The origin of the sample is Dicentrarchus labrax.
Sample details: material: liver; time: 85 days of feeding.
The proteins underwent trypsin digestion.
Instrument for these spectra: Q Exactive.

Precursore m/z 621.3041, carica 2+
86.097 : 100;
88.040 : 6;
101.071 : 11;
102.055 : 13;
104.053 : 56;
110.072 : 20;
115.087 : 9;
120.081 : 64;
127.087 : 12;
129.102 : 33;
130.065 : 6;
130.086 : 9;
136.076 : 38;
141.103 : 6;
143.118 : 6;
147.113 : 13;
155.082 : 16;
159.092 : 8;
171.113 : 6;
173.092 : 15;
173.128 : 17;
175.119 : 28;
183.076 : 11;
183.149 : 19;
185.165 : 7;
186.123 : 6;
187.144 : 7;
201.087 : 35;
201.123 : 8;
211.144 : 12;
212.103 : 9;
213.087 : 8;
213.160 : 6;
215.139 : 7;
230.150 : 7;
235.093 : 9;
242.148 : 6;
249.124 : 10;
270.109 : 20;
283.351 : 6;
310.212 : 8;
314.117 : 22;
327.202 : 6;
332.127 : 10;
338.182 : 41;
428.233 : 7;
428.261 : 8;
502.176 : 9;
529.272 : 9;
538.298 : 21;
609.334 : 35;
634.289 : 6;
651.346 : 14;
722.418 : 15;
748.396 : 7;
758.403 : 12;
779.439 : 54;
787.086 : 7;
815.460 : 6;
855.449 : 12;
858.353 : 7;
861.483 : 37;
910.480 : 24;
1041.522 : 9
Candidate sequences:
  EAMMGLASIYR | 0.99
Elemental formula: C53H88N14O16S2 | Monoisotopic mass: 1240.5944 Da | Error: -0.6 ppm | Explained intensity: 54% | Backbone bonds with an ion: 8 of 10 | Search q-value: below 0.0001 | Source protein: PDS5 cohesin associated factor B (pds5b, A0A8C4FCS7) | Protein positions: 407-417 | Protein's organism: Dicentrarchus labrax
Peak annotations:
- 86.097: Imm-L/I
- 102.055: a1
- 104.053: Imm-M
- 136.076: Imm-Y
- 143.118: int GL-CO
- 171.113: int GL
- 173.092: a2
- 173.128: int SI-CO
- 175.119: y1
- 183.076: b2-H2O
- 201.087: b2
- 201.123: int SI
- 242.148: int GLA
- 314.117: b3-H2O
- 332.127: b3
- 338.182: y2
- 502.176: b5-H2O
- 538.298: y4
- 609.334: y5
- 722.418: y6
- 779.439: y7
- 910.480: y8
- 1041.522: y9